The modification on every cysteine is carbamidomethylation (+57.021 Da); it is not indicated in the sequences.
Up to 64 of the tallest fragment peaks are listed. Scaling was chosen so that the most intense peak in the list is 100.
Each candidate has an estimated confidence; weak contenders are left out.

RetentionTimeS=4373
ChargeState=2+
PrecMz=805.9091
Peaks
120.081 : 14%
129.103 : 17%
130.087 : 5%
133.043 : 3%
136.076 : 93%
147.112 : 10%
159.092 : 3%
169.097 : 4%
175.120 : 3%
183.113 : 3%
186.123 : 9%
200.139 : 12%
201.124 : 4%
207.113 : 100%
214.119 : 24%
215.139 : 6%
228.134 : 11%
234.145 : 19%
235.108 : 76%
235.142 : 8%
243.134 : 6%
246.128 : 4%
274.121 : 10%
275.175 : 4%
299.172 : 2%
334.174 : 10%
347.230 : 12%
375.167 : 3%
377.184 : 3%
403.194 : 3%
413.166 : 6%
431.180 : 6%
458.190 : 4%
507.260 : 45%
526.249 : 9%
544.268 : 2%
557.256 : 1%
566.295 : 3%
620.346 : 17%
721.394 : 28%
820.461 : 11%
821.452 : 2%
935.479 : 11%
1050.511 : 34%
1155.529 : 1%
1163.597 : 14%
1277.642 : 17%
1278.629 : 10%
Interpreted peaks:
y1+	147.112
y2+	234.145
y3+	347.230
y4+	507.260
y5+	620.346
y6+	721.394
y7+	820.461
y8+	935.479
y9+	1050.511
y10+	1163.597
y11+	1277.642
b2+	235.108
b3+	334.174
y1-H2O+	129.103
y1-NH3+	130.087
b5-NH3+	544.268
a2+	207.113
int(VT-H2O)	183.113
int(VN-CO)	186.123
int(NL-CO)	200.139
int(VT)	201.124
int(VN)	214.119
int(TL)	215.139
int(NL)	228.134
int(LC-CO)	246.128
int(LC)	274.121
int(TLC)	375.167
int(YVN)	377.184
int(DDVT)	431.180
int(NLDD)	458.190
imm. C(cam)	133.043
imm. Y	136.076
Peptide: AYVNLDDVTLCLSK
Certainty: secure, 99%
Modified residues: only the fixed ones
Molecular formula: C70H115N17O24S
Calculated mass: 1609.8022 Da
Precursor error: +0.9 ppm
Matched intensity: 89%
Neutral mass: 1609.804 Da
Order taken from the database: A1-Y2

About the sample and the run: Organism of origin: Arabidopsis thaliana. Conditions of this sample: strain: Col-0; material: roots; treatment: naphthyl acetic acid; dose: 5 µM; time: 3 days after treatment (17 days growth); medium: 0.3x Murashige and Skoog, 1% sucrose, liquid; extract: anti-GFP co-immunoprecipitation of crosslinked microsomes. Digestion protease: trypsin. MS instrument: Q Exactive.